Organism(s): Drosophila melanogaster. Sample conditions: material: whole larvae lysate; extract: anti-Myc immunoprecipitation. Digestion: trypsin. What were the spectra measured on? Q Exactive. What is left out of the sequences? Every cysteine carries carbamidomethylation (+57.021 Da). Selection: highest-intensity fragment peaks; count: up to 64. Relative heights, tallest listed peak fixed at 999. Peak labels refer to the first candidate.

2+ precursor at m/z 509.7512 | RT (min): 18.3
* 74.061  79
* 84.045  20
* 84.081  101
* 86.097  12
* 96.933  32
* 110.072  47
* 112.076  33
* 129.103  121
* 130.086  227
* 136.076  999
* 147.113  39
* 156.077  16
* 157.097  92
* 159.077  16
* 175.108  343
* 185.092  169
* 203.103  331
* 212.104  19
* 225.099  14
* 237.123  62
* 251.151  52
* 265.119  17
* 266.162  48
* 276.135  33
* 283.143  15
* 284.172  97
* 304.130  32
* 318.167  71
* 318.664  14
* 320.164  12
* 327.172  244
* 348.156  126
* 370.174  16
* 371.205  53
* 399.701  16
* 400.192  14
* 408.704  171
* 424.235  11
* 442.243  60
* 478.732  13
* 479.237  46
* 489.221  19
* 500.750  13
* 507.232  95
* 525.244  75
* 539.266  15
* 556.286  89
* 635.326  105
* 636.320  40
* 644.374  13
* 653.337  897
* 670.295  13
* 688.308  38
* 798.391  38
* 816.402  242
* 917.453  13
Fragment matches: 74.061 a1, 84.081 immonium K-NH3, 110.072 immonium H, 129.103 y1-H2O, 130.086 y1-NH3, 136.076 immonium Y, 147.113 y1, 159.077 int. AS, 175.108 a2, 185.092 b2-H2O, 203.103 b2, 212.104 int. PN, 225.099 int. SH, 237.123 int. TY-CO, 265.119 int. TY, 266.162 y2-H2O, 283.143 int. PNA, 284.172 y2, 318.167 y6-H2O 2+, 318.664 y6-NH3 2+, 327.172 y6 2+, 348.156 b3-H2O, 370.174 int. PNAS, 371.205 y3, 399.701 y7-H2O 2+, 400.192 y7-NH3 2+, 408.704 y7 2+, 424.235 y4-H2O, 442.243 y4, 500.750 prec-H2O 2+, 507.232 int. PNASH, 556.286 y5, 635.326 y6-H2O, 653.337 y6, 798.391 y7-H2O, 816.402 y7, 917.453 y8
ID: TTYPNASHK - high, 99%
PTMs: none; Chemical formula: C44H67N13O15; Monoisotopic mass: 1017.4880 Da; Share of listed intensity explained: 89%; Bond coverage: 8 of 8; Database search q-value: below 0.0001; From protein: Protein smoothened (smo, P91682); Protein's organism: Drosophila melanogaster; Residues the ladder does not order: none